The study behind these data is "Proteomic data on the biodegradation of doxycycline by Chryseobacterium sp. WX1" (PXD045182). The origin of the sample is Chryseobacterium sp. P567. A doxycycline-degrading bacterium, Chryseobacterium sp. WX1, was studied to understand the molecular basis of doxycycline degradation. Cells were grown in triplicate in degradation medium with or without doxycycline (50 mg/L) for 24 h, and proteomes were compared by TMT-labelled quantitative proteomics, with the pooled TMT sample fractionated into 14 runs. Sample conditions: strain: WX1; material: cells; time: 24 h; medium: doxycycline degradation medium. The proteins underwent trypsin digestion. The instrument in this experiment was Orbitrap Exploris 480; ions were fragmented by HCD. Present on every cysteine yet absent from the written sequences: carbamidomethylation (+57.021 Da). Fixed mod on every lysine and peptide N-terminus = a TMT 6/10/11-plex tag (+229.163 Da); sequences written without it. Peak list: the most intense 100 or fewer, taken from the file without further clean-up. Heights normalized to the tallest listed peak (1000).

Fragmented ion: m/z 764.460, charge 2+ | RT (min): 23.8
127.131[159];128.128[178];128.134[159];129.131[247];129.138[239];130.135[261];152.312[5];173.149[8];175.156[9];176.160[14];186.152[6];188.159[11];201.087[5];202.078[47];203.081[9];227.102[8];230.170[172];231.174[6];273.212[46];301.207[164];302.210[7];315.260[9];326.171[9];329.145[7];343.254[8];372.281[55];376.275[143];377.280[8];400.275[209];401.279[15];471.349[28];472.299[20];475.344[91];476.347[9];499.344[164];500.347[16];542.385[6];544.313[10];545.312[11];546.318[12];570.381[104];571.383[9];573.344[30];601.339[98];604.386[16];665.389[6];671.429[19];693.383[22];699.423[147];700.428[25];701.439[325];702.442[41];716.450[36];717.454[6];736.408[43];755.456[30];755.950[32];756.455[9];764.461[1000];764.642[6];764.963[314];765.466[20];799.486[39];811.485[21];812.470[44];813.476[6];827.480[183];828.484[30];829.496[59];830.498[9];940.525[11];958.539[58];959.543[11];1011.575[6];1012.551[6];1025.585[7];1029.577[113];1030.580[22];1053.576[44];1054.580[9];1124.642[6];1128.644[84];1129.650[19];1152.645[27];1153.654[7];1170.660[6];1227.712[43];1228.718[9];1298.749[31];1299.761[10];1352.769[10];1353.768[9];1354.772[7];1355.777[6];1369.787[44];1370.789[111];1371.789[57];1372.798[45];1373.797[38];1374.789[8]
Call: AVVAEQPEVK
Estimated confidence: firm, 99%
Runners-up: none found
Modifications: only the fixed ones
Cleavages seen: 9 of 9
Neutral mass: 1526.905 Da
Residues the ladder does not order: none
Peak assignments:
m/z 127.13: tag reporter
m/z 128.13: tag reporter
m/z 128.13: tag reporter
m/z 129.13: tag reporter
m/z 129.14: tag reporter
m/z 130.14: tag reporter
m/z 201.09: internal AE
m/z 227.10: internal PE
m/z 230.17: cleaved tag
m/z 231.17: cleaved tag+i
m/z 273.21: a1
m/z 301.21: b1
m/z 302.21: b1+i
m/z 326.17: internal PEV
m/z 329.15: internal AEQ
m/z 372.28: a2
m/z 376.28: y1
m/z 377.28: y1+i
m/z 400.28: b2
m/z 401.28: b2+i
m/z 471.35: a3
m/z 475.34: y2
m/z 476.35: y2+i
m/z 499.34: b3
m/z 500.35: b3+i
m/z 542.39: a4
m/z 570.38: b4
m/z 571.38: b4+i
m/z 604.39: y3
m/z 671.43: a5
m/z 699.42: b5
m/z 700.43: b5+i
m/z 701.44: y4
m/z 702.44: y4+i
m/z 755.46: parent-18(2+)
m/z 755.95: parent-17(2+)
m/z 756.46: parent-17(2+)+i
m/z 764.46: parent(2+)
m/z 764.96: parent(2+)+i
m/z 765.47: parent(2+)+2i
m/z 799.49: a6
m/z 811.49: y5-18
m/z 812.47: y5-17
m/z 813.48: y5-17+i
m/z 827.48: b6
m/z 828.48: b6+i
m/z 829.50: y5
m/z 830.50: y5+i
m/z 940.53: y6-18
m/z 958.54: y6
m/z 959.54: y6+i
m/z 1011.58: y7-18
m/z 1012.55: y7-17
m/z 1025.59: a8
m/z 1029.58: y7
m/z 1030.58: y7+i
m/z 1053.58: b8
m/z 1054.58: b8+i
m/z 1128.64: y8
m/z 1129.65: y8+i
m/z 1152.65: b9
m/z 1153.65: b9+i
m/z 1227.71: y9
m/z 1228.72: y9+i